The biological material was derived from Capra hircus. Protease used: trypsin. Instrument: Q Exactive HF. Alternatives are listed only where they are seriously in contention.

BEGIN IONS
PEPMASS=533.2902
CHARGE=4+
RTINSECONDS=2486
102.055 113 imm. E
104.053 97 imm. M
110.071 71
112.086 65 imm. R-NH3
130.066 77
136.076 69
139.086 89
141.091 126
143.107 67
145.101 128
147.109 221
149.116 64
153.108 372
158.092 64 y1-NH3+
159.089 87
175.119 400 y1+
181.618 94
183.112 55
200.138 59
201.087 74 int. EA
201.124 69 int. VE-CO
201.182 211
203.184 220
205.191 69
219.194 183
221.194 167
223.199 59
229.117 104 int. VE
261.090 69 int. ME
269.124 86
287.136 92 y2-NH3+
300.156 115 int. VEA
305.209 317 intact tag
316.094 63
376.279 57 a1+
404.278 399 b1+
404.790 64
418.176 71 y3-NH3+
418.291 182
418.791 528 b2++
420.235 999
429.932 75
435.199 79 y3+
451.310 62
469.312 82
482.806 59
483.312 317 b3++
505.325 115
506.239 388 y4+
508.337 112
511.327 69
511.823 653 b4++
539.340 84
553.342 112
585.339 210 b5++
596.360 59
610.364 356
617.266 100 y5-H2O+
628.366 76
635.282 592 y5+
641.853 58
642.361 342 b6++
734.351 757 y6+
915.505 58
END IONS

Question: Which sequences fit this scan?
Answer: (itraq8)-VK(itraq8)EGM(ox)NIVEAMER (prob. 0.99)

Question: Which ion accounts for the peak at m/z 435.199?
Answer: Assignment for m/z 435.199: y3+, i.e. the last 3 residues (MER), charge 1+.